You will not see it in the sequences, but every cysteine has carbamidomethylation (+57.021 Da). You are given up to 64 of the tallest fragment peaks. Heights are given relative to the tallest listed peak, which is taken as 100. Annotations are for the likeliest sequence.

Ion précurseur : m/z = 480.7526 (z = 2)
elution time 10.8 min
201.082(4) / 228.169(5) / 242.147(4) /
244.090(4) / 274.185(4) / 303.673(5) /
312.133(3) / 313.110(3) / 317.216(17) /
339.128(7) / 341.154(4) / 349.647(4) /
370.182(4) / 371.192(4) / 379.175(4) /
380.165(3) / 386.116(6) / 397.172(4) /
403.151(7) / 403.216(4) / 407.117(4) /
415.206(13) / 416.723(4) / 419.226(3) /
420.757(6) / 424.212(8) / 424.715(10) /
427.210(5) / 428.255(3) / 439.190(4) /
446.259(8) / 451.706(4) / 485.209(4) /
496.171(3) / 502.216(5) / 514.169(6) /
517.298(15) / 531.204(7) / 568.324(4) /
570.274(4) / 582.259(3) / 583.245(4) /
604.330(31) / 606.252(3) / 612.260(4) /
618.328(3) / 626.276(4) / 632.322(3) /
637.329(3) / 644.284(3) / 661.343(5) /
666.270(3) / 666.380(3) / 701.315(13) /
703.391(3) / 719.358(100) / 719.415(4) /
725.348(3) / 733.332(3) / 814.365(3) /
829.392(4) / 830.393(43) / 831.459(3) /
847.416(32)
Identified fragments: 317.22 is y3 +VAK, 446.26 is y4 +E, 517.30 is y5 +A, 604.33 is y6 +S, 719.36 is y7 +D, 847.42 is y8 +Q, 424.21 is y8++, 242.15 is b2 +LQ, 644.28 is b6, 428.26 is y4-H2O, 830.39 is y8-NH3, 415.21 is y8-H2O++, 626.28 is b6-H2O, 725.35 is b7-H2O, 371.19 is internal AEVA
Assignment: LQDSAEVAK - firm
Mods: none | Chemical formula: C40H69N11O16 | Explained intensity: 57% | Protein match: DNA ligase (ligA, A5FE87) | Position in protein: 206-214 | Taxon: Flavobacterium johnsoniae | Measured neutral mass: 959.491 Da

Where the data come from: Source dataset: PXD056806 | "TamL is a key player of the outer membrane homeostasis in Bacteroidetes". Organism of origin: Flavobacterium johnsoniae. The sample: medium: CYE medium. Protein cleavage by trypsin. The mass spectrometer was timsTOF Pro.